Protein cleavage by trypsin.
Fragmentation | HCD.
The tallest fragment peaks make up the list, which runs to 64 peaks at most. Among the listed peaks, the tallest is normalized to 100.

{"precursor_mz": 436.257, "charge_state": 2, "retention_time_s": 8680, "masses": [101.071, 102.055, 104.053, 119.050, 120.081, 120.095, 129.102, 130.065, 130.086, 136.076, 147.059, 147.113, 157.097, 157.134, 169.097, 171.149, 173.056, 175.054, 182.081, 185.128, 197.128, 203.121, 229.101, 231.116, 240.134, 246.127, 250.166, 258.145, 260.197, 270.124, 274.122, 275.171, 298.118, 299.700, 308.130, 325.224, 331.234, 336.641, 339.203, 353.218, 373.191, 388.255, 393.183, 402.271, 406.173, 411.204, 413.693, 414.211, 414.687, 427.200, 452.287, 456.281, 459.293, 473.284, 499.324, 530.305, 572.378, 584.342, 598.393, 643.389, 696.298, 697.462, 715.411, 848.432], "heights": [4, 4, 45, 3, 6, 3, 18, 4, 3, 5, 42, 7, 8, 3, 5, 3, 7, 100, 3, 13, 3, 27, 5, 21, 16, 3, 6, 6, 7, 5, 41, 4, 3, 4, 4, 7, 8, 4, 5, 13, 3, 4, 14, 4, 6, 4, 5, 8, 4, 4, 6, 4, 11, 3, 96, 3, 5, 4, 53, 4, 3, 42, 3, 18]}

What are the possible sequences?
(+43.01)-MVVPAALK
Match probability: 99%
Lower-ranked matches: none found

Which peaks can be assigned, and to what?
Imm-M at 104.053; y1-18 at 129.102; y1-17 at 130.086; a1 at 147.059; y1 at 147.113; internal-AL-28 at 157.134; internal-PA at 169.097; b1 at 175.054; internal-AL at 185.128; internal-VP at 197.128; internal-PAA at 240.134; a2 at 246.127; y5(2+) at 250.166; y2 at 260.197; b2 at 274.122; y6(2+) at 299.700; y3 at 331.234; internal-VPAA at 339.203; internal-PAAL at 353.218; b3 at 373.191; y4 at 402.271; y5 at 499.324; y6 at 598.393; y7 at 697.462

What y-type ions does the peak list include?
y1, y2, y3, y4, y5, y6 and y7.